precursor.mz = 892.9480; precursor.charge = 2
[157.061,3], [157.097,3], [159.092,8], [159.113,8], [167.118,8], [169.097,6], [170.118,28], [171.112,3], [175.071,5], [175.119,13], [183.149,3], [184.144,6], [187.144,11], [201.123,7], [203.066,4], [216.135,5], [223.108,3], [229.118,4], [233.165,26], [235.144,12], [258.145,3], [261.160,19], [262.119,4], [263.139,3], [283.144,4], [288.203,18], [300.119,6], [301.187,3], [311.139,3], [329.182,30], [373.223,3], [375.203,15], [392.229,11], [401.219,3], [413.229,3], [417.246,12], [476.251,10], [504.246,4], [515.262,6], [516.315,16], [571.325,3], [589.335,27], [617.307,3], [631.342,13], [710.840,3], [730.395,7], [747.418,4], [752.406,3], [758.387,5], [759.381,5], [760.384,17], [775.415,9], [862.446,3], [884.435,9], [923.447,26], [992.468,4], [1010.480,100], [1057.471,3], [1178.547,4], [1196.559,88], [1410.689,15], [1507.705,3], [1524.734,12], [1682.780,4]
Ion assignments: 159.092 [immonium W], 175.119 [y1], 201.123 [internal VE-CO], 229.118 [internal VE], 233.165 [a2], 261.160 [b2], 262.119 [internal FN], 288.203 [y2], 301.187 [internal NK[hydroxyisobutyryl]-CO], 329.182 [internal NK[hydroxyisobutyryl]], 373.223 [internal K[hydroxyisobutyryl]W-CO], 375.203 [b3], 401.219 [internal K[hydroxyisobutyryl]W], 417.246 [y3], 476.251 [internal FNK[hydroxyisobutyryl]], 515.262 [internal NK[hydroxyisobutyryl]W], 516.315 [y4], 571.325 [b4-H2O], 589.335 [b4], 631.342 [y5], 747.418 [a5], 758.387 [b5-NH3], 760.384 [y6], 775.415 [b5], 862.446 [b6], 884.435 [precursor-NH3 2+], 923.447 [y7], 992.468 [y8-H2O], 1010.480 [y8], 1178.547 [y9-H2O], 1196.559 [y9], 1410.689 [y10], 1507.705 [y11-NH3], 1524.734 [y11]
Top hit: LFNK[hydroxyisobutyryl]WSYEDVEIR (prob. 90%)
Mods: hydroxyisobutyrylation on K4 | Molecular formula: C83H121N19O25 | Mass error: +1.9 ppm | Explained intensity: 76% | Observed mass: 1783.881 Da | Order not shown by the fragments: L1-F2

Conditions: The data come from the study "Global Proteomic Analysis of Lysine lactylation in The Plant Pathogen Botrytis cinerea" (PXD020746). Proteome-wide survey of lysine lactylation in the necrotrophic plant pathogen Botrytis cinerea. Mycelial proteins from a pooled set of cultures were digested, lactylated peptides were enriched with a pan anti-lactyllysine antibody and identified by LC-MS/MS; there is no comparison between conditions. Recorded for this sample: organism: Botrytis cinerea; strain: B05.10; material: mycelium; genotype: wild type; medium: YEPD; extract: anti-lactyllysine enriched tryptic peptides. The proteins underwent trypsin digestion. Recorded with HCD fragmentation (instrument: Q Exactive HF).